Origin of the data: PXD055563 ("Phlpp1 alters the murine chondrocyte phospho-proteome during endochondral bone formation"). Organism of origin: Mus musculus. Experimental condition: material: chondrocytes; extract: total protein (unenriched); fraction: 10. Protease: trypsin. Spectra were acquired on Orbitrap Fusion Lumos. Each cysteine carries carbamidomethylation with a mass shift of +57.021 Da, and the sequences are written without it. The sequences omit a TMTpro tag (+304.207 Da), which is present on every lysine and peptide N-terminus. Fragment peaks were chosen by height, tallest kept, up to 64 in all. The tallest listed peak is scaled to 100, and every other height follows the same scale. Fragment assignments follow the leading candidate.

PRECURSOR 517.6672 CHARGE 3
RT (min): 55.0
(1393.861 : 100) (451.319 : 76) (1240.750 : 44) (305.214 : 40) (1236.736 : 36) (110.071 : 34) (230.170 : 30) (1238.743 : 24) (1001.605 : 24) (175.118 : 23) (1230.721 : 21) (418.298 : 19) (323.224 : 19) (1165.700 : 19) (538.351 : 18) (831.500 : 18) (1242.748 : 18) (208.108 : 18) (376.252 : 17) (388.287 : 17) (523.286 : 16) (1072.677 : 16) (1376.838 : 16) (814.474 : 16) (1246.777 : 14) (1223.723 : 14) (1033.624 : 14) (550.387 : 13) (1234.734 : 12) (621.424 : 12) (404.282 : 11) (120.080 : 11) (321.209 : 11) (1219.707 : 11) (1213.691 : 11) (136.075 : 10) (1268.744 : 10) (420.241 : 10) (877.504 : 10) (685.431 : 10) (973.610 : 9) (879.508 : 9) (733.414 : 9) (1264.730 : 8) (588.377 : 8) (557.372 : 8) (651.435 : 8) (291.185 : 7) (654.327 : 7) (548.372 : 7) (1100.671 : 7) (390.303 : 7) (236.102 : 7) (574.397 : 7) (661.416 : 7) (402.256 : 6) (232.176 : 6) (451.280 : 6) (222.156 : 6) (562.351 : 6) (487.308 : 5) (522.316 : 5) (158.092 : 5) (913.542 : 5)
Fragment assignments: cleaved tag (305.214); a1 (390.303); b1 (418.298); y1 (451.319); y2 (550.387); b2-NH3 (557.372); b2 (574.397); y3 (621.424); b3-NH3 (685.431); b4-NH3 (814.474); b4 (831.500); b5-NH3 (913.542); a6 (973.610); b6 (1001.605); a7 (1072.677); b7 (1100.671)
Top hit: LRQEVAVK (firm)
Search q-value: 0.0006 | Protein: Kinesin family member 13B (Kif13b, A0A286YCV9) | Organism: Mus musculus | Stretches of unproven order: Q3-E4